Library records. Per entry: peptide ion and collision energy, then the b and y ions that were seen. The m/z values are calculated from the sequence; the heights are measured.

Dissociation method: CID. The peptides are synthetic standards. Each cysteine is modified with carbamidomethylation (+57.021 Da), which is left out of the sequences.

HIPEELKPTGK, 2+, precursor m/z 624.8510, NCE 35
[251.150,27.0] = b(2)
[402.235,3.0] = y(4)
[499.779,3.0] = y(9)++
[530.330,1.0] = y(5)
[556.322,6.0] = y(10)++
[606.288,13.0] = b(5)
[643.414,3.0] = y(6)
[719.372,1.0] = b(6)
[772.456,1.0] = y(7)
[847.467,3.0] = b(7)
[998.552,100.0] = y(9)

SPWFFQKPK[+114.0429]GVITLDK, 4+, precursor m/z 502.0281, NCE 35
[185.092,7.0] = b(2)
[238.639,9.0] = y(4)++
[262.140,7.0] = y(2)
[295.181,14.0] = y(5)++
[329.866,2.0] = y(8)+++
[344.716,1.0] = y(6)++
[371.171,8.0] = b(3)
[375.224,21.0] = y(3)
[420.889,4.0] = b(9)+++
[439.896,7.0] = b(10)+++
[447.601,5.0] = y(11)+++
[461.235,7.0] = b(7)++
[472.919,25.0] = b(11)+++
[476.271,100.0] = y(4)
[496.624,4.0] = y(12)+++
[509.761,2.0] = b(8)++
[510.614,20.0] = b(12)+++
[518.240,14.0] = b(4)
[542.822,9.0] = y(9)++
[544.296,11.0] = b(13)+++
[545.647,6.0] = y(13)+++
[581.991,3.0] = b(14)+++
[589.356,46.0] = y(5)
[606.869,9.0] = y(10)++
[607.673,61.0] = y(14)+++
[620.333,8.0] = b(15)+++
[630.830,26.0] = b(9)++
[640.024,9.0] = y(15)+++
[659.341,7.0] = b(10)++
[665.308,11.0] = b(5)
[670.898,8.0] = y(11)++
[688.424,3.0] = y(6)
[708.875,29.0] = b(11)++
[744.433,14.0] = y(12)++
[745.445,5.0] = y(7)
[765.417,7.0] = b(12)++
[793.367,8.0] = b(6)
[815.941,4.0] = b(13)++
[817.967,2.0] = y(13)++

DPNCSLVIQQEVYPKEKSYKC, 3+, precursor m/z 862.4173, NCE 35
[307.143,1.0] = y(2)
[327.130,3.0] = b(3)
[343.171,1.0] = y(5)++
[470.207,5.0] = y(3)
[471.739,2.0] = y(7)++
[487.161,8.0] = b(4)
[520.266,9.0] = y(8)++
[557.239,6.0] = y(4)
[574.193,5.0] = b(5)
[601.797,18.0] = y(9)++
[651.332,8.0] = y(10)++
[685.334,6.0] = y(5)
[687.277,12.0] = b(6)
[715.853,11.0] = y(11)++
[779.882,20.0] = y(12)++
[786.345,34.0] = b(7)
[814.376,14.0] = y(6)
[843.911,25.0] = y(13)++
[886.438,2.0] = b(15)++
[899.429,9.0] = b(8)
[900.453,76.0] = y(14)++
[942.471,3.0] = y(7)
[949.988,43.0] = y(15)++
[950.959,43.0] = b(16)++
[1006.530,44.0] = y(16)++
[1015.007,3.0] = b(17)++
[1027.488,4.0] = b(9)
[1039.524,14.0] = y(8)
[1050.046,100.0] = y(17)++
[1058.523,4.0] = b(18)++
[1130.061,63.0] = y(18)++
[1140.054,5.0] = b(19)++
[1155.546,3.0] = b(10)
[1187.083,31.0] = y(19)++
[1202.587,7.0] = y(9)
[1204.102,8.0] = b(20)++
[1235.609,2.0] = y(20)++
[1284.589,3.0] = b(11)
[1301.656,3.0] = y(10)
[1383.657,4.0] = b(12)
[1546.721,2.0] = b(13)

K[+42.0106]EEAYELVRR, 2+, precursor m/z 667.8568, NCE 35
[300.155,21.0] = b(2)
[331.220,4.0] = y(2)
[332.153,1.0] = b(5)++
[336.711,2.0] = y(5)++
[396.674,1.0] = b(6)++
[418.243,7.0] = y(6)++
[429.198,31.0] = b(3)
[430.288,8.0] = y(3)
[453.761,76.0] = y(7)++
[500.235,13.0] = b(4)
[502.750,2.0] = b(8)++
[518.283,100.0] = y(8)++
[543.373,31.0] = y(4)
[580.801,4.0] = b(9)++
[582.804,11.0] = y(9)++
[672.415,1.0] = y(5)
[792.341,7.0] = b(6)
[835.478,9.0] = y(6)
[905.425,5.0] = b(7)
[906.516,11.0] = y(7)
[1004.494,5.0] = b(8)
[1035.558,5.0] = y(8)
[1160.595,52.0] = b(9)

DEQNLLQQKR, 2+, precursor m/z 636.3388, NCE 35
[245.077,7.0] = b(2)
[303.214,8.0] = y(2)
[336.711,1.0] = y(5)++
[373.135,6.0] = b(3)
[393.253,1.0] = y(6)++
[431.272,22.0] = y(3)
[450.275,5.0] = y(7)++
[487.178,14.0] = b(4)
[514.304,42.0] = y(8)++
[559.331,56.0] = y(4)
[578.825,100.0] = y(9)++
[600.262,31.0] = b(5)
[672.415,72.0] = y(5)
[713.346,9.0] = b(6)
[785.499,29.0] = y(6)
[841.405,3.0] = b(7)
[899.542,37.0] = y(7)
[969.464,6.0] = b(8)
[1027.601,7.0] = y(8)
[1097.559,2.0] = b(9)

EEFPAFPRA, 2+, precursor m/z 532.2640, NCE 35
[246.156,1.0] = y(2)
[259.092,8.0] = b(2)
[329.687,81.0] = y(6)++
[343.209,100.0] = y(3)
[403.221,34.0] = y(7)++
[406.161,15.0] = b(3)
[467.743,11.0] = y(8)++
[487.740,11.0] = b(8)++
[490.277,33.0] = y(4)
[561.314,10.0] = y(5)
[574.251,1.0] = b(5)
[658.367,55.0] = y(6)
[721.319,6.0] = b(6)
[805.436,10.0] = y(7)

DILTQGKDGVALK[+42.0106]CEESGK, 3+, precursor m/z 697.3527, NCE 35
[204.134,5.0] = y(2)
[229.118,5.0] = b(2)
[291.166,25.0] = y(3)
[342.202,10.0] = b(3)
[355.145,6.0] = y(6)++
[420.209,18.0] = y(4)
[440.197,21.0] = y(7)++
[443.250,11.0] = b(4)
[496.740,33.0] = y(8)++
[514.275,19.0] = b(10)++
[532.258,36.0] = y(9)++
[549.251,50.0] = y(5)
[571.309,10.0] = b(5)
[581.792,3.0] = y(10)++
[606.335,35.0] = b(12)++
[610.303,4.0] = y(11)++
[628.330,4.0] = b(6)
[667.816,2.0] = y(12)++
[691.388,18.0] = b(13)++
[709.282,90.0] = y(6)
[731.864,6.0] = y(13)++
[756.425,6.0] = b(7)
[760.375,38.0] = y(14)++
[771.403,27.0] = b(14)++
[824.404,16.0] = y(15)++
[835.925,37.0] = b(15)++
[871.452,7.0] = b(8)
[874.928,58.0] = y(16)++
[879.388,61.0] = y(7)
[900.446,100.0] = b(16)++
[928.473,9.0] = b(9)
[931.470,65.0] = y(17)++
[943.962,62.0] = b(17)++
[972.473,26.0] = b(18)++
[992.472,30.0] = y(8)
[1027.542,33.0] = b(10)
[1063.509,20.0] = y(9)
[1098.579,31.0] = b(11)
[1211.663,13.0] = b(12)
[1381.769,2.0] = b(13)

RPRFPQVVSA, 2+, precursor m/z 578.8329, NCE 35
[177.087,6.4] = y(2)
[254.161,27.7] = b(2)
[276.155,4.3] = y(3)
[327.695,8.5] = b(5)++
[375.224,6.4] = y(4)
[391.725,34.0] = b(6)++
[410.262,12.8] = b(3)
[441.259,51.1] = b(7)++
[490.793,100.0] = b(8)++
[503.282,2.1] = y(5)
[534.309,55.3] = b(9)++
[557.331,17.0] = b(4)
[600.335,10.6] = y(6)
[747.404,12.8] = y(7)
[881.510,6.4] = b(7)
[903.505,25.5] = y(8)
[980.579,2.1] = b(8)
[1000.557,42.6] = y(9)

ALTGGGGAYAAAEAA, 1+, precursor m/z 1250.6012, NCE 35
[585.299,2.0] = b(8)
[666.309,2.0] = y(7)
[737.346,1.0] = y(8)
[748.362,8.0] = b(9)
[819.400,16.0] = b(10)
[890.437,19.0] = b(11)
[908.411,1.0] = y(11)
[961.474,9.0] = b(12)
[965.432,5.0] = y(12)
[1066.480,7.0] = y(13)
[1090.516,61.0] = b(13)
[1161.553,100.0] = b(14)
[1179.564,2.0] = y(14)

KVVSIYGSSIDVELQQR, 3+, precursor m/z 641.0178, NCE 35
[207.639,1.0] = b(4)++
[216.122,1.0] = y(3)++
[228.171,4.0] = b(2)
[272.664,7.0] = y(4)++
[303.178,45.0] = y(2)
[327.239,7.0] = b(3)
[337.185,4.0] = y(5)++
[374.224,3.0] = b(7)++
[386.719,18.0] = y(6)++
[414.271,20.0] = b(4)
[417.740,4.0] = b(8)++
[431.236,98.0] = y(3)
[444.233,19.0] = y(7)++
[461.256,5.0] = b(9)++
[500.775,15.0] = y(8)++
[517.798,18.0] = b(10)++
[527.355,46.0] = b(5)
[544.320,97.0] = y(4)
[575.311,80.0] = b(11)++
[587.807,11.0] = y(10)++
[616.318,34.0] = y(11)++
[624.845,61.0] = b(12)++
[673.363,100.0] = y(5)
[689.367,77.0] = b(13)++
[690.419,21.0] = b(6)
[697.849,31.0] = y(12)++
[745.909,38.0] = b(14)++
[747.440,12.0] = b(7)
[754.391,16.0] = y(13)++
[772.431,38.0] = y(6)
[797.907,18.0] = y(14)++
[809.938,58.0] = b(15)++
[834.472,11.0] = b(8)
[847.441,20.0] = y(15)++
[873.967,23.0] = b(16)++
[887.458,74.0] = y(7)
[896.976,7.0] = y(16)++
[921.504,17.0] = b(9)
[1000.542,7.0] = y(8)
[1034.588,13.0] = b(10)
[1087.574,2.0] = y(9)
[1149.615,17.0] = b(11)
[1231.628,2.0] = y(11)
[1248.683,7.0] = b(12)
[1377.726,4.0] = b(13)

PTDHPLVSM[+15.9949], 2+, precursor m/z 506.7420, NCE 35
[166.053,11.0] = y(1)
[199.108,2.0] = b(2)
[253.085,47.0] = y(2)
[314.135,4.0] = b(3)
[331.169,2.0] = b(6)++
[352.154,14.0] = y(3)
[380.703,5.0] = b(7)++
[424.219,9.0] = b(8)++
[451.194,36.0] = b(4)
[458.216,2.0] = y(8)++
[465.238,9.0] = y(4)
[548.246,3.0] = b(5)
[562.291,46.0] = y(5)
[661.330,26.0] = b(6)
[699.349,38.0] = y(6)
[760.399,100.0] = b(7)
[814.376,6.0] = y(7)
[847.431,27.0] = b(8)
[915.424,5.0] = y(8)

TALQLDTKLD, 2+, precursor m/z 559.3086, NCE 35
[173.092,5.0] = b(2)
[247.129,15.0] = y(2)
[286.176,11.0] = b(3)
[352.695,1.0] = y(6)++
[375.224,13.0] = y(3)
[414.235,36.0] = b(4)
[416.724,3.0] = y(7)++
[436.248,70.0] = b(8)++
[473.266,57.0] = y(8)++
[476.271,20.0] = y(4)
[492.790,64.0] = b(9)++
[508.785,8.0] = y(9)++
[527.319,36.0] = b(5)
[591.298,35.0] = y(5)
[642.346,11.0] = b(6)
[704.383,46.0] = y(6)
[743.393,18.0] = b(7)
[832.441,24.0] = y(7)
[871.488,100.0] = b(8)
[945.525,14.0] = y(8)
[984.572,19.0] = b(9)

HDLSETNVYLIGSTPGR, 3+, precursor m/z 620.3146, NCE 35
[329.193,31.2] = y(3)
[430.241,18.8] = y(4)
[448.709,18.8] = b(8)++
[482.267,12.5] = y(9)++
[517.273,31.2] = y(5)
[530.241,31.2] = b(9)++
[574.294,75.0] = y(6)
[586.783,93.8] = b(10)++
[643.325,100.0] = b(11)++
[671.836,75.0] = b(12)++
[687.378,18.8] = y(7)
[715.352,25.0] = b(13)++
[765.875,25.0] = b(14)++
[800.462,6.2] = y(8)
[896.411,12.5] = b(8)
[1059.474,12.5] = b(9)
[1172.558,18.8] = b(10)